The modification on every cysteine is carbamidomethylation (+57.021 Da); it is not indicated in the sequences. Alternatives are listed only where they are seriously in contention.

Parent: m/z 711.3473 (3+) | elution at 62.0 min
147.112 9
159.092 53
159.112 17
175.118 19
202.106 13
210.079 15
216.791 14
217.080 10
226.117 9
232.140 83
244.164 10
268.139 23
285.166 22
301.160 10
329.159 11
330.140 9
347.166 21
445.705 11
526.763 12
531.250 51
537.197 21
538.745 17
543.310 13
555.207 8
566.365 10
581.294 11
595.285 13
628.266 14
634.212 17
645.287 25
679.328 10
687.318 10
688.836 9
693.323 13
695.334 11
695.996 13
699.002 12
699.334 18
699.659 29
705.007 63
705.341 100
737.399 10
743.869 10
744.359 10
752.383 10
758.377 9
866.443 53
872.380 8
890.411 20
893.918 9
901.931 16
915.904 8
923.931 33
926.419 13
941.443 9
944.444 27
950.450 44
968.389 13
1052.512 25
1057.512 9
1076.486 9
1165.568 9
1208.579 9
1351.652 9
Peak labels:
- 159.092: immonium W
- 175.118: y1
- 232.140: y2
- 268.139: b2-NH3
- 285.166: b2
- 329.159: y3-NH3
- 445.705: b8^2
- 538.745: b9^2
- 595.285: b10^2
- 679.328: b12-H2O^2
- 705.341: p-H2O^3
- 737.399: b7
- 872.380: b8-H2O
- 890.411: b8
- 893.918: b16^2
- 915.904: y17-NH3^2
- 926.419: y9-NH3
- 1076.486: b9
Putative peptide: QRPGQGLEWIGEINPSNGR, carrying an aluminium ion in place of three protons (+23.958 Da) at an undetermined site
How sure: 0.40
Runners-up: none found

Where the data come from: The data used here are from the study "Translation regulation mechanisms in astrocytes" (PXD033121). The biological material was derived from Mus musculus. Peptides were produced with trypsin as the protease. Recorded with HCD fragmentation (instrument: Q Exactive HF).